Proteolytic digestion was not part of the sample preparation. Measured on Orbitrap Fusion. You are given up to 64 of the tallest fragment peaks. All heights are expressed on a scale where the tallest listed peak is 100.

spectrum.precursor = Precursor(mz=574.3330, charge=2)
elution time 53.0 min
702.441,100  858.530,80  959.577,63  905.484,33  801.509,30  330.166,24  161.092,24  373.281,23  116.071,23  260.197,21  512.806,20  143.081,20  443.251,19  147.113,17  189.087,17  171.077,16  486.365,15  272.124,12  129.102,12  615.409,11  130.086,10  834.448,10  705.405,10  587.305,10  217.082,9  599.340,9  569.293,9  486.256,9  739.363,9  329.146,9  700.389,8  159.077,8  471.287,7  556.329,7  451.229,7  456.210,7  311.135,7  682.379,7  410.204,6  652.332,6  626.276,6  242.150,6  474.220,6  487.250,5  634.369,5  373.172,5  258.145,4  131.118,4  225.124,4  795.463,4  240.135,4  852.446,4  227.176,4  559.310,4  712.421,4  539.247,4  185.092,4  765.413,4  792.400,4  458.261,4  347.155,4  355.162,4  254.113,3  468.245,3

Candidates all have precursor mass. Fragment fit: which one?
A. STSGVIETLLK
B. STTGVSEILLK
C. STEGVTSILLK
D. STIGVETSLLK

Answer: B

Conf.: 99%
Peaks accounted for: 129.102 is y1-H2O | 130.086 is y1-NH3 | 147.113 is y1 | 159.077 is int. TG | 161.092 is a2 | 171.077 is b2-H2O | 189.087 is b2 | 217.082 is int. SE | 227.176 is int. IL | 240.135 is int. TGV-H2O | 258.145 is int. TGV | 260.197 is y2 | 272.124 is b3-H2O | 329.146 is b4-H2O | 330.166 is int. SEI | 347.155 is b4 | 373.172 is int. GVSE | 373.281 is y3 | 443.251 is int. SEIL | 471.287 is y9-H2O²⁺ | 486.365 is y4 | 615.409 is y5 | 702.441 is y6 | 801.509 is y7 | 858.530 is y8 | 959.577 is y9
Probable co-eluting peptide: LQAEAFQARL/2 at m/z 573.82, with 242.150 is b2 | 634.369 is y5 | 705.405 is y6 | 834.448 is y7 | 905.484 is y8